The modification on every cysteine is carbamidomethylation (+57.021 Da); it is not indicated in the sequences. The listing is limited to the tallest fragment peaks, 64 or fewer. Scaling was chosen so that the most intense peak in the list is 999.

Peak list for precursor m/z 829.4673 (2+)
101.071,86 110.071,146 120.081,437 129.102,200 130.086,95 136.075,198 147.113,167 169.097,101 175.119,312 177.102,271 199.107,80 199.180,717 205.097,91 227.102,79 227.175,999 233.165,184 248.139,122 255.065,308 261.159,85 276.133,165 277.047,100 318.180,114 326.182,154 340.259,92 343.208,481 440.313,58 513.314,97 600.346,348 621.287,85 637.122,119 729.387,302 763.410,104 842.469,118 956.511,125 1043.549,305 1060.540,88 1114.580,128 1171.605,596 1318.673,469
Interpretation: VLIFAASNLESGIPAR - firm
Calculated monoisotopic mass: 1656.9199 Da; Mass error: +0.1 ppm; Bond coverage: 9 of 15; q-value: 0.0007; Order not fixed by the main ion series: V1-A5, G12-I13, P14-A15
Annotation:
101.071,86 [?] 110.071,146 [?] 120.081,437 [immonium F] 129.102,200 [?] 130.086,95 [?] 136.075,198 [?] 147.113,167 [?] 169.097,101 [?] 175.119,312 [y1] 177.102,271 [?] 199.107,80 [?] 199.180,717 [?] 205.097,91 [?] 227.102,79 [?] 227.175,999 [?] 233.165,184 [?] 248.139,122 [?] 255.065,308 [?] 261.159,85 [?] 276.133,165 [?] 277.047,100 [?] 318.180,114 [?] 326.182,154 [y3-NH3] 340.259,92 [?] 343.208,481 [y3] 440.313,58 [?] 513.314,97 [y5] 600.346,348 [y6] 621.287,85 [?] 637.122,119 [?] 729.387,302 [y7] 763.410,104 [?] 842.469,118 [y8] 956.511,125 [y9] 1043.549,305 [y10] 1060.540,88 [?] 1114.580,128 [y11] 1171.605,596 [?] 1318.673,469 [?]

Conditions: The sample was obtained from Rattus norvegicus. The proteins were cleaved with trypsin.